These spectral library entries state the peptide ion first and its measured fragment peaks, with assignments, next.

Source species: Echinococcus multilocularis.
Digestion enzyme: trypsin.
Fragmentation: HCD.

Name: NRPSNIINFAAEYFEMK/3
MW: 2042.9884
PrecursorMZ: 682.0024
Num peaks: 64
141.1022 25
147.1131 17 y1
155.0809 9
157.1336 25
169.0972 22
175.1189 33
183.1495 36
185.1285 16
187.1443 12
199.1801 13
211.1438 18
215.1386 11
227.1750 9
234.1232 11
242.1503 24
243.1340 12
254.1216 10 b2-NH3
258.0901 15
261.6598 14
262.1179 10
266.1496 9
271.1487 10 b2
277.1182 15
278.1536 27 y2
283.1441 9
302.6631 23
341.6852 9 b6²⁺
357.1584 23
364.1505 12 internal AEY
366.7302 20
389.1843 14 y3-H2O
407.1948 10 y3
476.2268 9
505.2874 15
506.2823 10
522.3154 77
528.7816 12 b9²⁺
554.2639 20 y4
569.2805 81 b5
577.2434 11
654.3694 55
676.3117 14
690.3319 17
717.3285 22 y5
732.4514 89
767.4564 16 a7
775.4097 16
778.4319 10 b7-NH3
789.3983 33
795.4468 27 b7
803.4135 13
846.3665 11 y6
862.4379 18
877.4853 10
900.5412 100
902.4822 29
909.4942 41 b8
917.4003 26 y7
988.4377 21 y8
1022.4778 33
1029.5747 12
1135.5044 9 y9
1178.5575 18
1249.5454 12 y10
Confidence: 99%

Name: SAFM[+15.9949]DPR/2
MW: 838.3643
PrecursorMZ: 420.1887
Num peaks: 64
60.0453 7 a1
69.0705 3
70.0659 22 immonium P
72.0815 25
74.0607 10
84.0449 6
84.0813 17
86.0970 37
87.0558 6
88.0401 3 immonium D
101.0714 5
102.0554 6
110.0714 7
112.0869 3 immonium R-NH3
115.0869 3
120.0808 43 immonium F
129.0661 3
129.1023 26
130.0865 11
131.0815 30 a2
131.0917 3
133.0435 9
136.0756 15
143.1182 5
147.1129 12
157.0969 4
158.0924 4 y1-NH3
159.0763 11 b2
171.1125 4
173.1286 3
175.1197 25 y1
183.1127 5
185.1658 4
191.1182 5
201.1232 18
214.0864 5
215.8172 8
215.8441 8
217.0811 3
230.0597 4
235.1064 8
244.1652 7
251.1024 4
254.1608 3 y2-H2O
255.1442 5 y2-NH3
263.0704 4
267.1161 11
272.1388 3
272.1711 100 y2
275.0809 4
289.1618 8
295.1098 4
302.6479 9
306.1453 3 b3
309.1544 3
335.1924 4
346.1400 4
402.2435 6
410.1384 6 internal FM[+15.9949]D
517.2999 3
534.2327 4 y4
539.2586 3
565.3085 5
610.2974 5
Confidence: 99%

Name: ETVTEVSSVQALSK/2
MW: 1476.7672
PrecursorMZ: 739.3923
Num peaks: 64
102.0558 12 a1
110.0718 11
120.0811 8
129.1024 29 y1-H2O
130.0656 12
130.0867 8 y1-NH3
136.0759 6
140.0704 14
147.1130 19 y1
158.0812 5
159.0765 12
159.0917 11
167.0813 6
170.0603 12
173.1286 17 internal TV-CO
175.1193 18
183.1133 22 internal TV-H2O
185.0924 19
187.0711 6
195.0760 25
201.1236 25 internal TV
203.1026 26 a2
213.0872 100 b2-H2O
216.1347 6 y2-H2O
231.0974 63 b2
234.1447 37 y2
244.1655 5
256.1296 5
266.1494 10
284.1608 15
288.1194 8
294.1448 15
299.1711 6 internal VQA
302.6536 13
312.1553 48 b3-H2O
330.1658 24 b3
344.0407 9
347.2296 16 y3
386.2052 9 internal SVQA
395.1924 42
413.2028 31 b4-H2O
418.2657 28 y4
425.1667 6
431.2137 7 b4
443.1775 6
455.2269 7
473.2344 13
481.3183 10
524.2349 22
529.3018 8 y5-NH3
542.2414 14 b5-H2O
546.3245 20 y5
560.2571 7 b5
568.3079 6
645.3937 11 y6
721.4747 10
722.4606 11
732.4269 23 y7
790.3741 10
819.4575 76 y8
918.5257 44 y9
1047.5670 24 y10
1148.6161 34 y11
1247.6774 6 y12
Confidence: 99%

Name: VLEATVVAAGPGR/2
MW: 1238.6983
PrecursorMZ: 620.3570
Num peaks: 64
86.0971 100 immonium L/I
102.0555 16 immonium E
110.0717 37
115.0871 14 internal AA-CO
120.0810 28
129.1025 36
130.0866 10
136.0758 46
140.0707 13
143.0816 25 internal AA
147.1127 21
157.0970 17
169.1335 15
175.1191 45 y1
183.1494 13
185.0921 21
185.1648 81 a2
197.1283 26
199.1806 18
203.1026 49
213.1596 50 b2
215.1391 19 internal LE-CO
216.1131 11
231.0971 37
235.0828 21
242.1143 10
243.1341 18 internal LE
252.1091 39
288.2030 28
342.2036 15 b3
344.1966 13
360.1414 14
365.1933 21
383.1923 12
386.2142 28 y4
427.2285 13
432.2457 13
457.2515 27 y5
496.2777 11 b5-H2O
503.9286 10
504.2596 10
528.2893 50 y6
587.3521 16
627.3571 75 y7
663.3456 20
706.8580 27
716.3943 17
726.4258 33 y8
747.3850 12
755.3845 10
755.8853 11
768.3408 20
775.4312 15
788.4467 12
827.4763 42 y9
853.4507 26
859.4633 14
874.5035 15
881.4150 10
898.5109 36 y10
987.5834 11
1009.5386 16 y11-H2O
1010.4756 15
1027.5533 37 y11
Confidence: 99%